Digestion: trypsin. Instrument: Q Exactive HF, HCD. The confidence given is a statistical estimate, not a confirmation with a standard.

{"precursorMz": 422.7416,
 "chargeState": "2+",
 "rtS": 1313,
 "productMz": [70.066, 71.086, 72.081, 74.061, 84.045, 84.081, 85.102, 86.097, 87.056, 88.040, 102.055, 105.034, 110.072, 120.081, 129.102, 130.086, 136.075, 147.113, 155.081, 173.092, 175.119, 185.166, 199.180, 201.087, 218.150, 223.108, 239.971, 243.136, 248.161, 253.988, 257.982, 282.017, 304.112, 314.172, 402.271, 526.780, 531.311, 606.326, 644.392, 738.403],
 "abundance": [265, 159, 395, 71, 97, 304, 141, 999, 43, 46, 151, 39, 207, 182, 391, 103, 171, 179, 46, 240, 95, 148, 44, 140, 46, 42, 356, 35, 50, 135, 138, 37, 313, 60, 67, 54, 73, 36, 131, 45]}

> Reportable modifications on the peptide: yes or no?
None to report.

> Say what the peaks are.
147.11 [y(1)], 218.15 [y(2)], 402.27 [y(4)], 531.31 [y(5)], 644.39 [y(6)], 201.09 [b(2)], 314.17 [b(3)], 129.10 [y(1)-H2O], 130.09 [y(1)-NH3], 173.09 [a(2)], 84.05 [immonium E-H2O], 84.08 [immonium K-NH3], 86.10 [immonium L/I], 102.06 [immonium E]

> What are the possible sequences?
AEIEALAK - 98%

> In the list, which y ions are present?
y1, y2, y4, y5 and y6.

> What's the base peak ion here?
For m/z 86.097, the assignment is immonium L/I: the immonium ion of leucine or isoleucine.